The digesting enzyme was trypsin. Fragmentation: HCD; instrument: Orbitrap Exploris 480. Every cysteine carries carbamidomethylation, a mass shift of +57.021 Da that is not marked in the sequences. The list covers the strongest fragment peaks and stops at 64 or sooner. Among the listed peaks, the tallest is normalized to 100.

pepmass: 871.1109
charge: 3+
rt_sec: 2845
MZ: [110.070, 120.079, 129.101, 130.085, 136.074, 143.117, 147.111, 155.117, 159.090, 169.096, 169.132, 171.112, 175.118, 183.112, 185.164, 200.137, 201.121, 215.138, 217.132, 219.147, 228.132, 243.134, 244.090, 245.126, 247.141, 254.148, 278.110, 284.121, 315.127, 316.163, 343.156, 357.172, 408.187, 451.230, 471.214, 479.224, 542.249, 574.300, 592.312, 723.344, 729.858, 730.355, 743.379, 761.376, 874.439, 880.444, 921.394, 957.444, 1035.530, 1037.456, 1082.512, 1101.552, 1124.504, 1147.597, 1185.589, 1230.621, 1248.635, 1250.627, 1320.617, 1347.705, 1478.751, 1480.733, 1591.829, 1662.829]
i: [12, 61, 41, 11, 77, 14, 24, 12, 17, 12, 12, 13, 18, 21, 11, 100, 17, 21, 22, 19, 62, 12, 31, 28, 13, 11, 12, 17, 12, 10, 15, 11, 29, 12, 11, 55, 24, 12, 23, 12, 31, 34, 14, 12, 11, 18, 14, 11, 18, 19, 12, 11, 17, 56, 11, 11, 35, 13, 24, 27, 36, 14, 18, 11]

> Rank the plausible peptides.
NLDQAPFYAIMVTPAVHHTMGGIK, secure, 99%

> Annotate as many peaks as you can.
110.07 is imm H | 120.08 is imm F | 129.10 is y1-18 | 130.09 is y1-17 | 136.07 is imm Y | 143.12 is internal AV-28 | 147.11 is y1 | 169.10 is internal AP | 171.11 is internal AV | 183.11 is internal VT-18 | 200.14 is a2 | 201.12 is internal VT | 217.13 is internal PF-28 | 228.13 is b2 | 244.09 is internal DQ | 245.13 is internal PF | 315.13 is internal DQA | 316.16 is internal APF | 343.16 is b3 | 357.17 is internal LDQ | 408.19 is internal PFY | 471.21 is b4 | 479.22 is internal APFY | 542.25 is b5 | 574.30 is y11(2+) | 723.34 is internal PFYAIM | 743.38 is y7 | 880.44 is y8 | 1035.53 is y19(2+) | 1147.60 is y11 | 1230.62 is y12-18 | 1248.64 is y12 | 1347.71 is y13 | 1478.75 is y14 | 1591.83 is y15

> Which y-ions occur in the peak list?
y1, y7, y8, y11, y12, y13, y14, y15 and y19.

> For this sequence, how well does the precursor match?
Calculated m/z 871.1102 implies an error of +0.8 ppm.

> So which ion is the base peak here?
m/z: 200.137 | Ion: a2 | Description: the first 2 residues (NL), charge 1+, minus CO